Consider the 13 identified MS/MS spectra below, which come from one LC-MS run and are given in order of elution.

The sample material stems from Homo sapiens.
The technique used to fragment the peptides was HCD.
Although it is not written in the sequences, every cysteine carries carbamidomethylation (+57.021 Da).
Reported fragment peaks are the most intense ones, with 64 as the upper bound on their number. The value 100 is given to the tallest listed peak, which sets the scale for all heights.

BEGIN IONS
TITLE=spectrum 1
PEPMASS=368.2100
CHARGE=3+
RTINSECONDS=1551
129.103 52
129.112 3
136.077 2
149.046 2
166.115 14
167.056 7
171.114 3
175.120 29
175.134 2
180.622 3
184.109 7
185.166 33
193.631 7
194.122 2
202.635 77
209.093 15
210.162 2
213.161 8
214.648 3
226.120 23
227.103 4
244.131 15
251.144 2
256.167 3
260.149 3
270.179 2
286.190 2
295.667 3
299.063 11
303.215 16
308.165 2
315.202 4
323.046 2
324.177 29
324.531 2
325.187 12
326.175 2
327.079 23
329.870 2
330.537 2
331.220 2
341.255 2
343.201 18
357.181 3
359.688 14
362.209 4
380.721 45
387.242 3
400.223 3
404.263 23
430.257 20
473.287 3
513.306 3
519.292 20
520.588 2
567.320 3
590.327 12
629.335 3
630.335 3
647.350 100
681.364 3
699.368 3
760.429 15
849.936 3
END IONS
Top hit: DKVIGADTKR - very likely
Modifications: none; Protein's organism: Homo sapiens; Stretches of unproven order: none
Ion assignments: 175.120 -> y1, 303.215 -> y2, 404.263 -> y3, 202.635 -> y3++, 519.292 -> y4, 260.149 -> y4++, 590.327 -> y5, 295.667 -> y5++, 647.350 -> y6, 324.177 -> y6++, 760.429 -> y7, 380.721 -> y7++, 430.257 -> y8++, 329.870 -> y9+++, 244.131 -> b2, 343.201 -> b3, 513.306 -> b5, 699.368 -> b7, 286.190 -> y2-NH3, 387.242 -> y3-NH3, 193.631 -> y3-H2O++, 194.122 -> y3-NH3++, 251.144 -> y4-H2O++, 629.335 -> y6-H2O, 226.120 -> b2-H2O, 227.103 -> b2-NH3, 325.187 -> b3-H2O, 326.175 -> b3-NH3, 567.320 -> b6-NH3, 681.364 -> b7-H2O, 315.202 -> a3, 362.209 -> precursor-H2O+++, 171.114 -> int IG, 185.166 -> int VI-CO, 213.161 -> int VI, 341.255 -> int KVI, 357.181 -> int IGAD

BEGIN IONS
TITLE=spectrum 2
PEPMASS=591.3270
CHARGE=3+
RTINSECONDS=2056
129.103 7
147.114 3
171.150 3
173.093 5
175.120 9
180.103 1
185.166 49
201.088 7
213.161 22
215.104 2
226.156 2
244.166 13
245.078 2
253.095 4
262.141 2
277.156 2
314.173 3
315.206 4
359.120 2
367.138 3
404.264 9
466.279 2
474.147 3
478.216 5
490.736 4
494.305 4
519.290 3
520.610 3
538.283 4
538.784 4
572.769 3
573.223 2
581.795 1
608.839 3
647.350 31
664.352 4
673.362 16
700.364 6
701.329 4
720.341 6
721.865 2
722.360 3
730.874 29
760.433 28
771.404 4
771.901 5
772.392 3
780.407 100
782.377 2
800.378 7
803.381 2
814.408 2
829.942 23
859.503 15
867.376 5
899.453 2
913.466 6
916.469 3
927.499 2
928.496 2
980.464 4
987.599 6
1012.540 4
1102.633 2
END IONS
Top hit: IVVDENDKVIGADTKR - near certain
Modifications: none; Protein's organism: Homo sapiens; Stretches of unproven order: G11-A12, T14-K15
Ion assignments: 175.120 -> y1, 404.264 -> y3, 519.290 -> y4, 647.350 -> y6, 760.433 -> y7, 859.503 -> y8, 987.599 -> y9, 494.305 -> y9++, 1102.633 -> y10, 608.839 -> y11++, 673.362 -> y12++, 730.874 -> y13++, 780.407 -> y14++, 520.610 -> y14+++, 829.942 -> y15++, 213.161 -> b2, 913.466 -> b8, 1012.540 -> b9, 664.352 -> y12-H2O++, 721.865 -> y13-H2O++, 722.360 -> y13-NH3++, 771.404 -> y14-H2O++, 771.901 -> y14-NH3++, 185.166 -> a2, 215.104 -> int VD, 245.078 -> int DE, 314.173 -> int VVD, 359.120 -> int DEN, 474.147 -> int DEND

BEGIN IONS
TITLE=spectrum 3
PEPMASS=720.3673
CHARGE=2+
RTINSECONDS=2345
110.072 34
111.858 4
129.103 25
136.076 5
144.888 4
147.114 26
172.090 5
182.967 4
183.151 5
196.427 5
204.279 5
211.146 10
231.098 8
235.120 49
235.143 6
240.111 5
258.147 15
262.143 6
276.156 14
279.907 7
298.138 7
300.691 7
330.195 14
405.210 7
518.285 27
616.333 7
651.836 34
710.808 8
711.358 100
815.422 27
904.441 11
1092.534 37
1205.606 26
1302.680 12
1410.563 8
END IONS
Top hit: HPLYNPAELEEK - near certain
Modifications: none; Protein's organism: Homo sapiens; Stretches of unproven order: Y4-N5, P6-E8, L9-E10
Ion assignments: 147.114 -> y1, 276.156 -> y2, 518.285 -> y4, 815.422 -> y7, 1092.534 -> y9, 1205.606 -> y10, 1302.680 -> y11, 651.836 -> y11++, 235.120 -> b2, 129.103 -> y1-H2O, 258.147 -> y2-H2O, 330.195 -> b3-H2O, 904.441 -> b8-H2O, 711.358 -> precursor-H2O++, 183.151 -> int PL-CO, 211.146 -> int PL, 110.072 -> H immonium, 136.076 -> Y immonium

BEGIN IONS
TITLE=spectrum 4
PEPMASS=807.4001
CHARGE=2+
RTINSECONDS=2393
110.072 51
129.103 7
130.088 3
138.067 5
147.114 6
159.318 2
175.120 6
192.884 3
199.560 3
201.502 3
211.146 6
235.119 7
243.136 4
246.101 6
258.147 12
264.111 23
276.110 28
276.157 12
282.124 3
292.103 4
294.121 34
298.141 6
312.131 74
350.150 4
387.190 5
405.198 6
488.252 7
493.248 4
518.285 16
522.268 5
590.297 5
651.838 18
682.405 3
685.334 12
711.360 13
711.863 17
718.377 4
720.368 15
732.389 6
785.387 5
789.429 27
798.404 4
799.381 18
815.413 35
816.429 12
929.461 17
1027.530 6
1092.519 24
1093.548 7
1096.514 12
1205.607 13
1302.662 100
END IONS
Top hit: SSHPLYNPAELEEK - near certain
Modifications: none; Protein's organism: Homo sapiens; Stretches of unproven order: P8-E10
Ion assignments: 147.114 -> y1, 276.157 -> y2, 405.198 -> y3, 518.285 -> y4, 815.413 -> y7, 929.461 -> y8, 1092.519 -> y9, 1205.607 -> y10, 1302.662 -> y11, 651.838 -> y11++, 720.368 -> y12++, 312.131 -> b3, 522.268 -> b5, 685.334 -> b6, 799.381 -> b7, 1096.514 -> b10, 129.103 -> y1-H2O, 130.088 -> y1-NH3, 258.147 -> y2-H2O, 387.190 -> y3-H2O, 711.360 -> y12-H2O++, 711.863 -> y12-NH3++, 294.121 -> b3-H2O, 798.404 -> precursor-H2O++, 211.146 -> int PL, 235.119 -> int HP, 243.136 -> int EL, 298.141 -> int PAE, 488.252 -> int PLYN, 110.072 -> H immonium

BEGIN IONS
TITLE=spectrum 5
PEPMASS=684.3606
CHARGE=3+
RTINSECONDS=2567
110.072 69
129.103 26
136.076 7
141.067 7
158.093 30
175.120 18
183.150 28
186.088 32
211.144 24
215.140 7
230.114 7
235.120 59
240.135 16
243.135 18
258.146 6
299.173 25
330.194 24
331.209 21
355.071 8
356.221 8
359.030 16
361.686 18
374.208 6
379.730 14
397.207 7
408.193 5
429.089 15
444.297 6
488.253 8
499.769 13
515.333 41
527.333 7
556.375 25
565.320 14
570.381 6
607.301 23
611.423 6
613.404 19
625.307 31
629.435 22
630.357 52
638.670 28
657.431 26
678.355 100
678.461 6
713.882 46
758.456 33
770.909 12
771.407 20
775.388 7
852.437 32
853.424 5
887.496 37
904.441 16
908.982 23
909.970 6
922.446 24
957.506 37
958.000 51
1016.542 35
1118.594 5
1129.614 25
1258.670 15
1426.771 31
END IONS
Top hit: HPLYNPAELEEKDAIGVR - near certain
Modifications: none; Protein's organism: Homo sapiens; Stretches of unproven order: G16-V17
Ion assignments: 175.120 -> y1, 331.209 -> y3, 444.297 -> y4, 515.333 -> y5, 630.357 -> y6, 758.456 -> y7, 379.730 -> y7++, 887.496 -> y8, 1016.542 -> y9, 1129.614 -> y10, 565.320 -> y10++, 1258.670 -> y11, 1426.771 -> y13, 713.882 -> y13++, 770.909 -> y14++, 852.437 -> y15++, 908.982 -> y16++, 957.506 -> y17++, 638.670 -> y17+++, 235.120 -> b2, 625.307 -> b5, 361.686 -> b6++, 397.207 -> b7++, 922.446 -> b8, 158.093 -> y1-NH3, 499.769 -> y9-H2O++, 330.194 -> b3-H2O, 607.301 -> b5-H2O, 775.388 -> b7-H2O, 904.441 -> b8-H2O, 678.355 -> precursor-H2O+++, 183.150 -> int PL-CO, 211.144 -> int PL, 215.140 -> int EL-CO, 240.135 -> int EK-H2O, 243.135 -> int EL, 258.146 -> int EK, 374.208 -> int PLY, 488.253 -> int PLYN, 110.072 -> H immonium, 136.076 -> Y immonium, 771.407 -> y14++ isotope, 958.000 -> y17++ isotope

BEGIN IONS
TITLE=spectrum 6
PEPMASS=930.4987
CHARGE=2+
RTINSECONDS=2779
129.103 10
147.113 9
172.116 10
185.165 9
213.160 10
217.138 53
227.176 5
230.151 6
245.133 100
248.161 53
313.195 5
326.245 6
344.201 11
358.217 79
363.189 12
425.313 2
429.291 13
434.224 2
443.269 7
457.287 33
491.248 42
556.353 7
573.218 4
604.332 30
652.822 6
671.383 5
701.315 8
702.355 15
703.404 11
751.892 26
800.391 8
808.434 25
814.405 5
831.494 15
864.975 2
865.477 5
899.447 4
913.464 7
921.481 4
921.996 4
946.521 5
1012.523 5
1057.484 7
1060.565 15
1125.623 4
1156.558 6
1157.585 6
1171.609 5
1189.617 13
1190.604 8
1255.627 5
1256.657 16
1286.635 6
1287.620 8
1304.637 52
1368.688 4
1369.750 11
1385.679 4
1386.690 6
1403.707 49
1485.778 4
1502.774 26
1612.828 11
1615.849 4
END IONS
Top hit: MLIVVDENDKVIGADTK - near certain
Modifications: none; Protein's organism: Homo sapiens; Stretches of unproven order: none
Ion assignments: 147.113 -> y1, 248.161 -> y2, 363.189 -> y3, 434.224 -> y4, 491.248 -> y5, 604.332 -> y6, 703.404 -> y7, 831.494 -> y8, 946.521 -> y9, 1060.565 -> y10, 1189.617 -> y11, 1304.637 -> y12, 652.822 -> y12++, 1403.707 -> y13, 702.355 -> y13++, 1502.774 -> y14, 751.892 -> y14++, 1615.849 -> y15, 808.434 -> y15++, 864.975 -> y16++, 245.133 -> b2, 358.217 -> b3, 457.287 -> b4, 556.353 -> b5, 671.383 -> b6, 1157.585 -> b10, 1256.657 -> b11, 1369.750 -> b12, 1612.828 -> b15, 129.103 -> y1-H2O, 230.151 -> y2-H2O, 1171.609 -> y11-H2O, 1286.635 -> y12-H2O, 1287.620 -> y12-NH3, 1386.690 -> y13-NH3, 217.138 -> a2, 429.291 -> a4, 921.481 -> precursor-H2O++, 185.165 -> int IV-CO, 213.160 -> int IV, 227.176 -> int LI, 326.245 -> int LIV, 425.313 -> int LIVV, 865.477 -> y16++ isotope

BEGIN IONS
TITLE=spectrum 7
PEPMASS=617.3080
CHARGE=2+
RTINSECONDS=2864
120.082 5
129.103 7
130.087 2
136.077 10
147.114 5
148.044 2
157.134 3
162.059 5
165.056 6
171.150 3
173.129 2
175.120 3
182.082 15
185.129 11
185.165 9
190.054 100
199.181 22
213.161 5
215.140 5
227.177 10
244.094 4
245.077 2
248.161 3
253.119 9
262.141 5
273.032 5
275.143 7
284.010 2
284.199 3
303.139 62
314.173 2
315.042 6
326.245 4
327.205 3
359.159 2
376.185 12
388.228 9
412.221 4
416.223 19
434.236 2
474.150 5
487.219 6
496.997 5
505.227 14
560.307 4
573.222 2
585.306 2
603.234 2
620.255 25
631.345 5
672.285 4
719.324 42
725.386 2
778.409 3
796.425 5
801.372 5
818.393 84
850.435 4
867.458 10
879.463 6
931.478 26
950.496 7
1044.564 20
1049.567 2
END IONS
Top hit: (+42.01)-M(+15.99)LIVVDENDK - near certain
Modifications: acetylation on the N-terminus and oxidation on M1; Protein's organism: Homo sapiens; Stretches of unproven order: none
Ion assignments: 147.114 -> y1, 262.141 -> y2, 376.185 -> y3, 505.227 -> y4, 620.255 -> y5, 719.324 -> y6, 818.393 -> y7, 931.478 -> y8, 1044.564 -> y9, 190.054 -> b1, 303.139 -> b2, 416.223 -> b3, 129.103 -> y1-H2O, 130.087 -> y1-NH3, 359.159 -> y3-NH3, 487.219 -> y4-H2O, 603.234 -> y5-NH3, 801.372 -> y7-NH3, 162.059 -> a1, 275.143 -> a2, 388.228 -> a3, 585.306 -> precursor-CH4SO++, 185.165 -> int IV-CO, 199.181 -> int LI-CO, 213.161 -> int IV, 227.177 -> int LI, 244.094 -> int EN, 245.077 -> int DE, 314.173 -> int VVD, 326.245 -> int LIV, 474.150 -> int DEND

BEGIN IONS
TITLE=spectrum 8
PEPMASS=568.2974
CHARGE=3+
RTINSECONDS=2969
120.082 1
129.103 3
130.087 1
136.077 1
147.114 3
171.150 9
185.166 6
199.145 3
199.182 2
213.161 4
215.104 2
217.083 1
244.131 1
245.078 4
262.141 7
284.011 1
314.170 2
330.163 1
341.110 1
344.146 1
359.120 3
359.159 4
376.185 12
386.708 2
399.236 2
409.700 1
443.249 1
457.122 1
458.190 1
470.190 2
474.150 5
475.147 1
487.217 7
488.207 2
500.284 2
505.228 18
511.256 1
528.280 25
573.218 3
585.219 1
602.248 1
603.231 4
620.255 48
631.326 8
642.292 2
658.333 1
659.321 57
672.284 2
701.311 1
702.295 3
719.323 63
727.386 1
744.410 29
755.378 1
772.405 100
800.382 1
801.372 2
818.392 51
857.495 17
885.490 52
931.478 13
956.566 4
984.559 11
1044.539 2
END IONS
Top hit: RLEEMLIVVDENDK - near certain
Modifications: none; Protein's organism: Homo sapiens; Stretches of unproven order: R1-E3
Ion assignments: 147.114 -> y1, 262.141 -> y2, 376.185 -> y3, 505.228 -> y4, 620.255 -> y5, 719.323 -> y6, 818.392 -> y7, 409.700 -> y7++, 931.478 -> y8, 399.236 -> b3, 528.280 -> b4, 659.321 -> b5, 330.163 -> b5++, 772.405 -> b6, 386.708 -> b6++, 885.490 -> b7, 443.249 -> b7++, 984.559 -> b8, 129.103 -> y1-H2O, 130.087 -> y1-NH3, 244.131 -> y2-H2O, 359.159 -> y3-NH3, 487.217 -> y4-H2O, 602.248 -> y5-H2O, 603.231 -> y5-NH3, 701.311 -> y6-H2O, 702.295 -> y6-NH3, 800.382 -> y7-H2O, 801.372 -> y7-NH3, 511.256 -> b4-NH3, 642.292 -> b5-NH3, 755.378 -> b6-NH3, 500.284 -> a4, 631.326 -> a5, 744.410 -> a6, 857.495 -> a7, 956.566 -> a8, 171.150 -> int VV-CO, 185.166 -> int IV-CO, 199.145 -> int VV, 213.161 -> int IV, 215.104 -> int VD, 217.083 -> int DE-CO, 245.078 -> int DE, 314.170 -> int VVD, 341.110 -> int DEN-H2O, 344.146 -> int VDE, 359.120 -> int DEN, 458.190 -> int VDEN, 474.150 -> int DEND

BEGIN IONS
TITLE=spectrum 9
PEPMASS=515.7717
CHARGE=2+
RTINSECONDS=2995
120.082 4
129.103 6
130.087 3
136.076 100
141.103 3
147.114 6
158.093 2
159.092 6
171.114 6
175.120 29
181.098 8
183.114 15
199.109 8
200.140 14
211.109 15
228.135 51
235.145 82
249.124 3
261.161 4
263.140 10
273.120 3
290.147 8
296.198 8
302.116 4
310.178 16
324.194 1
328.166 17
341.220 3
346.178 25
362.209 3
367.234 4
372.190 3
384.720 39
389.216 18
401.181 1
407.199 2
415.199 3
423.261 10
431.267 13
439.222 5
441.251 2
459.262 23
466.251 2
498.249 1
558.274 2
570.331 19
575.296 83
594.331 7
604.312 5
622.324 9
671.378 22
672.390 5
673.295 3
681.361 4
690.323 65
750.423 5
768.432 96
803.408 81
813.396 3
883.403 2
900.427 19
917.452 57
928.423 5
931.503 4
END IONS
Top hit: INLDWVDR - near certain
Modifications: none; Protein's organism: Homo sapiens; Stretches of unproven order: none
Ion assignments: 175.120 -> y1, 290.147 -> y2, 389.216 -> y3, 575.296 -> y4, 690.323 -> y5, 803.408 -> y6, 917.452 -> y7, 228.135 -> b2, 341.220 -> b3, 158.093 -> y1-NH3, 273.120 -> y2-NH3, 372.190 -> y3-NH3, 558.274 -> y4-NH3, 673.295 -> y5-NH3, 900.427 -> y7-NH3, 211.109 -> b2-NH3, 324.194 -> b3-NH3, 439.222 -> b4-NH3, 200.140 -> a2, 302.116 -> int DW, 401.181 -> int DWV, 415.199 -> int LDW, 159.092 -> W immonium

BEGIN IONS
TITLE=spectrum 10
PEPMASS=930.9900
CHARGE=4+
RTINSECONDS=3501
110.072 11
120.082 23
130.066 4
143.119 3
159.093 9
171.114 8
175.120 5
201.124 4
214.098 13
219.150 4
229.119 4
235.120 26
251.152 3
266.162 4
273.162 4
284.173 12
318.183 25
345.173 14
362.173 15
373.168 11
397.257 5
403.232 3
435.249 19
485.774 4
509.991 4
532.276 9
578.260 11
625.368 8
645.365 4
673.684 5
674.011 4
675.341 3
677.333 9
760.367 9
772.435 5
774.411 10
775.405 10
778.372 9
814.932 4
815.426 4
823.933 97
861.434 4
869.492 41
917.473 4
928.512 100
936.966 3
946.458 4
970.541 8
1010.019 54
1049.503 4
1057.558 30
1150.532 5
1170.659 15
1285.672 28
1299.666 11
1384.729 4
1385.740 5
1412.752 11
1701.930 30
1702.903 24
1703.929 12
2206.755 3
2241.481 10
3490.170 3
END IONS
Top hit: PWLRTIAERFLYRWWPHLDDVTPFVELHK - very likely
Modifications: none; Protein's organism: Homo sapiens; Stretches of unproven order: P1-R13, D19-V21, V25-E26, H28-K29
Ion assignments: 284.173 -> y2, 397.257 -> y3, 625.368 -> y5, 772.435 -> y6, 869.492 -> y7, 435.249 -> y7++, 970.541 -> y8, 485.774 -> y8++, 1299.666 -> y11, 1412.752 -> y12, 775.405 -> y13++, 823.933 -> y14++, 1010.019 -> y16++, 673.684 -> y16+++, 266.162 -> y2-H2O, 814.932 -> y14-H2O++, 815.426 -> y14-NH3++, 578.260 -> int PHLDD, 677.333 -> int PHLDDV, 110.072 -> H immonium, 120.082 -> F immonium, 159.093 -> W immonium

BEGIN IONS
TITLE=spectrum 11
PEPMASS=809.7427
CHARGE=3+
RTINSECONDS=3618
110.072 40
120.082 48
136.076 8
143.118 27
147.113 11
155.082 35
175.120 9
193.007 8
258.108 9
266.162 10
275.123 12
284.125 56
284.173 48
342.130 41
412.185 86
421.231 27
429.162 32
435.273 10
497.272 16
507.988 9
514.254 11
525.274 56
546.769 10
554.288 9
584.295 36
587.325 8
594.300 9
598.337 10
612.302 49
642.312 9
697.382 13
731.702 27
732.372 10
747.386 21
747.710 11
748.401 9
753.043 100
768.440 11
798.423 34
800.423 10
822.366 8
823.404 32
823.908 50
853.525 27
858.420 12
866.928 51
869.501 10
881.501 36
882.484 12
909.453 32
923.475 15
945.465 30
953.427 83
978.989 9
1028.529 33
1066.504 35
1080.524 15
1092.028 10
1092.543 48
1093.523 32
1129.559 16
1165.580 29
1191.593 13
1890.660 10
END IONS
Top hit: GIPGEQISPEDIVFM(+15.99)TIYHHK - near certain
Modifications: oxidation on M15; Protein's organism: Homo sapiens; Stretches of unproven order: G1-I2, G4-Q6, P9-I12
Ion assignments: 147.113 -> y1, 284.173 -> y2, 421.231 -> y3, 584.295 -> y4, 697.382 -> y5, 798.423 -> y6, 945.465 -> y7, 1092.543 -> y8, 546.769 -> y8++, 1191.593 -> y9, 823.404 -> y13++, 866.928 -> y14++, 923.475 -> y15++, 1080.524 -> y18++, 753.043 -> y19+++, 266.162 -> y2-H2O, 1028.529 -> y8-CH4SO, 858.420 -> y14-NH3++, 978.989 -> y16-NH3++, 143.118 -> a2, 284.125 -> int PGE, 342.130 -> int PED, 412.185 -> int PGEQ, 429.162 -> int SPED, 612.302 -> int PGEQIS, 110.072 -> H immonium, 120.082 -> F immonium, 136.076 -> Y immonium, 823.908 -> y13++ isotope

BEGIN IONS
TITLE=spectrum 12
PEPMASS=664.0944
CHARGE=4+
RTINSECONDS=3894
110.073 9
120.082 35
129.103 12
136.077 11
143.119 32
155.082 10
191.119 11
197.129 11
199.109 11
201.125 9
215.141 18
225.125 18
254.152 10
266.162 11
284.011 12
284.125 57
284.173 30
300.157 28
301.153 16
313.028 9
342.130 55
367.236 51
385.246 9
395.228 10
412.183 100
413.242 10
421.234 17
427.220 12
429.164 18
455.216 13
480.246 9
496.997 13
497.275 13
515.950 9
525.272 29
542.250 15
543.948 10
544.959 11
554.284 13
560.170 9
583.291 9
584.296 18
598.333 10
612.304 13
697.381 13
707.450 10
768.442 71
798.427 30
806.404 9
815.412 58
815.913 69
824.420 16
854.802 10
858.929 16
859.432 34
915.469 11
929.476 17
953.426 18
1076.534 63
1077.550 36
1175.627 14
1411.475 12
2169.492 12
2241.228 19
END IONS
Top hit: ELGIPGEQISPEDIVFMTIYHHK - near certain
Modifications: none; Protein's organism: Homo sapiens; Stretches of unproven order: E1-G3, P5-Q8, P11-V15, H22-K23
Ion assignments: 284.173 -> y2, 421.234 -> y3, 584.296 -> y4, 697.381 -> y5, 798.427 -> y6, 929.476 -> y7, 1076.534 -> y8, 815.412 -> y13++, 543.948 -> y13+++, 858.929 -> y14++, 915.469 -> y15++, 300.157 -> b3, 413.242 -> b4, 824.420 -> b8, 129.103 -> y1-H2O, 266.162 -> y2-H2O, 225.125 -> b2-H2O, 395.228 -> b4-H2O, 806.404 -> b8-H2O, 215.141 -> a2, 385.246 -> a4, 284.125 -> int PGE, 342.130 -> int PED, 412.183 -> int PGEQ, 427.220 -> int ISPE, 429.164 -> int SPED, 455.216 -> int PEDI, 525.272 -> int PGEQI, 554.284 -> int PEDIV, 612.304 -> int PGEQIS, 110.073 -> H immonium, 120.082 -> F immonium, 136.077 -> Y immonium, 815.913 -> y13++ isotope

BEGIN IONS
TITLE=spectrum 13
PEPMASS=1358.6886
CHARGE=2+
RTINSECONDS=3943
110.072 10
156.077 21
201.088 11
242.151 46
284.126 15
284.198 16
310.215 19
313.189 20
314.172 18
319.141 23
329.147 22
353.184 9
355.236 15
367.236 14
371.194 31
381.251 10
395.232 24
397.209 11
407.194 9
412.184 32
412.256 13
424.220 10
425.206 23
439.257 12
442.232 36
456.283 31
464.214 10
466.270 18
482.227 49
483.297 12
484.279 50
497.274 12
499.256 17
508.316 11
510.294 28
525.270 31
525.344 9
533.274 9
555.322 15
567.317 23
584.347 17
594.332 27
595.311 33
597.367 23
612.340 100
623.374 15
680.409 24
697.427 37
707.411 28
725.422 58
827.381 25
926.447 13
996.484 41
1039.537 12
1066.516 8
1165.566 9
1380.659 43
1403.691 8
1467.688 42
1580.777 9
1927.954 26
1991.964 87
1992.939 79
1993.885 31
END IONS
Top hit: LQAELGIPGEQISPEDIVFM(+15.99)TIYH - near certain
Modifications: oxidation on M20; Protein's organism: Homo sapiens; Stretches of unproven order: L1-Q2, P8-Q11, P14-D16, F19-M20, T21-I22
Ion assignments: 156.077 -> y1, 319.141 -> y2, 533.274 -> y4, 827.381 -> y6, 926.447 -> y7, 1039.537 -> y8, 1380.659 -> y11, 1467.688 -> y12, 1580.777 -> y13, 1991.964 -> y17, 996.484 -> y17++, 242.151 -> b2, 313.189 -> b3, 442.232 -> b4, 555.322 -> b5, 612.340 -> b6, 725.422 -> b7, 1403.691 -> y12-CH4SO, 1927.954 -> y17-CH4SO, 424.220 -> b4-H2O, 425.206 -> b4-NH3, 594.332 -> b6-H2O, 595.311 -> b6-NH3, 707.411 -> b7-H2O, 584.347 -> a6, 697.427 -> a7, 201.088 -> int AE, 284.126 -> int PGE, 284.198 -> int LGI, 314.172 -> int AEL, 329.147 -> int QAE, 353.184 -> int EQI-H2O, 371.194 -> int EQI, 381.251 -> int LGIP, 397.209 -> int IPGE, 412.184 -> int PGEQ, 525.270 -> int PGEQI, 110.072 -> H immonium